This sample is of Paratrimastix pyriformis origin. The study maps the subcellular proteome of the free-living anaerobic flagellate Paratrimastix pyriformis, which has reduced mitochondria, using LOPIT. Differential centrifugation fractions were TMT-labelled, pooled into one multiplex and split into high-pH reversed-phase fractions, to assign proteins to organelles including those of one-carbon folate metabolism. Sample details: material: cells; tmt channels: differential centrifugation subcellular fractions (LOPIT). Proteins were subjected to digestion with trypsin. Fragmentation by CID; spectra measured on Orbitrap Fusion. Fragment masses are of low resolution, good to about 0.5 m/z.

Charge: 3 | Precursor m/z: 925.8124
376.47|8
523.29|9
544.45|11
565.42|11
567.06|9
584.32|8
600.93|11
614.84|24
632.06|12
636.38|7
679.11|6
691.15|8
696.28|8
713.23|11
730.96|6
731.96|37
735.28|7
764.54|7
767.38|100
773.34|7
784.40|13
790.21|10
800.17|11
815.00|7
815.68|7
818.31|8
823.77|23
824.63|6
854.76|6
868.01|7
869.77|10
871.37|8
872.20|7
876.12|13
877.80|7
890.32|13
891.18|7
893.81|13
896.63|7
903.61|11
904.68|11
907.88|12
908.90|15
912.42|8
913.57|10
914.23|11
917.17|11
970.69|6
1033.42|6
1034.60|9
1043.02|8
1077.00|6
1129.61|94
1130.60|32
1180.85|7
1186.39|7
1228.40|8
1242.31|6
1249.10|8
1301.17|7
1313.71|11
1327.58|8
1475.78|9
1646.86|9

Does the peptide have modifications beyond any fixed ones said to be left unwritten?
Yes, modified as follows: a TMT 6/10/11-plex tag on the N-terminus.

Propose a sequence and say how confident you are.
(+229.16)-QLLEASNNEYAALPEIVQEQMR
Est. probability: 99%

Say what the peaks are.
y9 2+ at 565.42; b3 at 584.32; b9 2+ at 614.84; y5 at 691.15; b4 at 713.23; b11 2+ at 731.96; b12 2+ at 767.38; y6-NH3 at 773.34; b5 at 784.40; y6 at 790.21; b13-H2O 2+ at 815.00; b13 2+ at 823.77; b6 at 871.37; y7 at 903.61; b17 2+ at 1043.02; y9 at 1129.61; y9 13C at 1130.60; b9 at 1228.40; b21 2+ at 1301.17; y11 at 1313.71; b13 at 1646.86

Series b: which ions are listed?
b3, b4, b5, b6, b9, b11, b12, b13, b17 and b21.

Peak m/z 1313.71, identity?
Ion y11 is the peak at m/z 1313.71: the last 11 residues (ALPEIVQEQMR), charge 1+.

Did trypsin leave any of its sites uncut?
Count: 0.